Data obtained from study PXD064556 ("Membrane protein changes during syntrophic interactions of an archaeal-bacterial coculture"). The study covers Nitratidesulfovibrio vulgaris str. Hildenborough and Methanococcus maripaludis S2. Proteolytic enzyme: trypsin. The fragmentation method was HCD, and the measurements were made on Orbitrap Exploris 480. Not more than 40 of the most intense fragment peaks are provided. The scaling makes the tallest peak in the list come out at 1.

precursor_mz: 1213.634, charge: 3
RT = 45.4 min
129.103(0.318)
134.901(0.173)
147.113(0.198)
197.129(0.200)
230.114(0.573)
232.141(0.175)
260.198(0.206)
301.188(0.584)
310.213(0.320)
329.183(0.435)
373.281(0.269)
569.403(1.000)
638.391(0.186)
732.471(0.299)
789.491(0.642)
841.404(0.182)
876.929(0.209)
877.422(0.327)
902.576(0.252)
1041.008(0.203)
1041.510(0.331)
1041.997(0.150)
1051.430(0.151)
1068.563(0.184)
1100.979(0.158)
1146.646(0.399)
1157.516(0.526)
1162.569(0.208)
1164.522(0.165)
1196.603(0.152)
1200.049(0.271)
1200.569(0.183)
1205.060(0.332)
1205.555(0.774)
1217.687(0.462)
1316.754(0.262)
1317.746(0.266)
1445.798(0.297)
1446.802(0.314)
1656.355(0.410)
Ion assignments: 147.113 -> y1 +K | 260.198 -> y2 +I | 373.281 -> y3 +I | 569.403 -> y5 +PV | 732.471 -> y6 +Y | 789.491 -> y7 +G | 902.576 -> y8 +I | 1146.646 -> y10 +DE | 1217.687 -> y11 +A | 1316.754 -> y12 +V | 1445.798 -> y13 +E | 230.114 -> b3 +TAG | 329.183 -> b4 +V | 638.391 -> b7 +PVL | 1041.008 -> b20^2 | 129.103 -> y1-H2O | 301.188 -> a4 | 197.129 -> internal-VP | 310.213 -> internal-PVL | 1041.510 -> b20^2 M+1 | 1317.746 -> y12 M+1 | 1446.802 -> y13 M+1
Hits:
#1 TAGVPVLPGREESIESEEEAIEVADEIGYPVIIK (good, 90%)
Theoretical neutral mass: 3637.8615 Da
Share of listed intensity explained: 63%
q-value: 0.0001
From protein: Pyruvate carboxylase subunit A (pycA, Q6M0D0)
Residues: 125-158
Observed mass: 3637.880 Da